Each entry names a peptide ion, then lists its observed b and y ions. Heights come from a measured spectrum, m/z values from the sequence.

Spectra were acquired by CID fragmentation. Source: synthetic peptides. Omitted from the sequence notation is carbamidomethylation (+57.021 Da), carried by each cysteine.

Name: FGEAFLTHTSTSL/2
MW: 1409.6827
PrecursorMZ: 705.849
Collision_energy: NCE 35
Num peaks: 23
219.134 11 y2
320.182 9 y3
334.140 23 b3
405.177 23 b4
508.261 9 y5
546.261 11 b10^2+
552.245 29 b5
596.785 20 b11^2+
603.804 6 y11^2+
632.314 9 y12^2+
640.301 83 b12^2+
645.320 43 y6
665.329 51 b6
746.368 91 y7
766.377 11 b7
859.452 100 y8
903.436 31 b8
1004.484 20 b9
1006.520 69 y9
1077.557 31 y10
1091.516 51 b10
1192.563 34 b11
1263.622 3 y12

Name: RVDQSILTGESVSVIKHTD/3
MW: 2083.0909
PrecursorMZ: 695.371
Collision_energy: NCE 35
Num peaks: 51
235.092 7 y2
256.177 9 b2
293.651 2 b5^2+
350.193 4 b6^2+
356.703 8 y6^2+
371.204 21 b3
372.151 34 y3
400.219 12 y7^2+
406.735 4 b7^2+
449.753 9 y8^2+
457.259 22 b8^2+
485.769 4 b9^2+
493.269 15 y9^2+
499.262 10 b4
500.246 29 y4
550.291 11 b10^2+
557.791 5 y10^2+
586.294 42 b5
593.807 19 b11^2+
613.330 47 y5
636.825 29 y12^2+
643.341 7 b12^2+
686.857 13 b13^2+
699.378 46 b6
712.399 21 y6
736.391 4 b14^2+
749.909 3 y14^2+
792.933 10 b15^2+
799.431 88 y7
812.462 100 b7
856.981 3 b16^2+
857.455 16 y16^2+
898.499 23 y8
913.510 48 b8
914.968 18 y17^2+
925.510 8 b17^2+
964.502 3 y18^2+
970.532 19 b9
976.034 4 b18^2+
985.531 24 y9
1099.574 32 b10
1114.574 6 y10
1171.595 13 y11
1186.606 17 b11
1272.643 8 y12
1285.675 11 b12
1372.707 2 b13
1385.727 3 y13
1471.775 3 b14
1584.859 2 b15
1585.843 2 y15

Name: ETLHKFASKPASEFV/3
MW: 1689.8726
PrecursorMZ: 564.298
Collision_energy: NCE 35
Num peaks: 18
265.155 26 y2
414.224 3 b7^2+
457.740 2 b8^2+
481.241 3 b4
521.788 5 b9^2+
541.779 10 y10^2+
552.266 60 y5
605.833 11 b11^2+
609.336 3 b5
649.319 10 y6
674.356 5 y12^2+
713.870 81 b13^2+
730.898 13 y13^2+
777.414 2 y7
787.404 100 b14^2+
827.441 2 b7
864.446 6 y8
935.483 3 y9

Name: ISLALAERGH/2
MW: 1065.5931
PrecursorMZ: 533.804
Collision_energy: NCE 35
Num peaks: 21
156.077 12 y1
201.123 6 b2
213.098 7 y2
314.207 15 b3
341.685 9 y6^2+
369.199 26 y3
377.204 19 y7^2+
385.245 43 b4
427.758 14 b8^2+
433.746 78 y8^2+
456.269 21 b9^2+
477.262 75 y9^2+
498.242 71 y4
569.279 100 y5
682.363 90 y6
698.408 6 b7
753.400 53 y7
854.509 19 b8
866.484 14 y8
911.531 39 b9
953.516 5 y9